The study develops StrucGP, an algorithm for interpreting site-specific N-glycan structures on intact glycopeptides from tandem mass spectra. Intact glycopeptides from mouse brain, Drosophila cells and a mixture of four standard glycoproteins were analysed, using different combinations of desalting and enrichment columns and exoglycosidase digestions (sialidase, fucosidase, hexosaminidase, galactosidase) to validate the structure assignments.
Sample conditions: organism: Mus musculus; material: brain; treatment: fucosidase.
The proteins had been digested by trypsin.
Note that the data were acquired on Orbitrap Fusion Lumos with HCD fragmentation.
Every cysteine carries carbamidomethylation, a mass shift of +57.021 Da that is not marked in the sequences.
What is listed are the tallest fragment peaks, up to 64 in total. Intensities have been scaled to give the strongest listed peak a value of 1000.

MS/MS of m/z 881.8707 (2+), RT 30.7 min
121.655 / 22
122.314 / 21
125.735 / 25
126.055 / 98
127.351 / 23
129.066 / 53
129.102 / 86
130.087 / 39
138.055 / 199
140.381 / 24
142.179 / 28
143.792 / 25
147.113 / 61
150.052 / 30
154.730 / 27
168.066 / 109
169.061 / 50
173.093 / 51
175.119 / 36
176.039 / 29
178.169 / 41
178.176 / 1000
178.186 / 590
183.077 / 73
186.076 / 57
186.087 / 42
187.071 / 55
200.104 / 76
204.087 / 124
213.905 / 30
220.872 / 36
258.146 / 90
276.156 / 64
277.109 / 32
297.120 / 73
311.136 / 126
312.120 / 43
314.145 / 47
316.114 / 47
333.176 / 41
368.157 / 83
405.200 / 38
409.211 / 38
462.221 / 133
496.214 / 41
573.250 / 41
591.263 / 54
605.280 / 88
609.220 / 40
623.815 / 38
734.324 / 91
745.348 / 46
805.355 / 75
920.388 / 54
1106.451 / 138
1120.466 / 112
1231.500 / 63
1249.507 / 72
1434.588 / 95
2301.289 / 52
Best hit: EAQGQEGEEAE(me)EGEEK [55%] / EAQGQE(me)GEEAEEGEEK [15%] / EAQGQEGEEAEE(me)GEEK [10%]
Protein's organism: Mus musculus
Precursor neutral mass: 1761.727 Da
Assigned peaks (first sequence): 147.113 [y1] | 276.156 [y2] | 405.200 [y3] | 462.221 [y4] | 591.263 [y5] | 734.324 [y6] | 805.355 [y7] | 1120.466 [y10] | 1249.507 [y11] | 1434.588 [y13] | 129.102 [y1-18] | 130.087 [y1-17] | 258.146 [y2-18] | 573.250 [y5-18] | 1231.500 [y11-18] | 183.077 [b2-18] | 311.136 [b3-18] | 312.120 [b3-17] | 368.157 [b4-18] | 496.214 [b5-18] | 173.093 [a2] | 314.145 [int. QGQ] | 316.114 [int. EGE]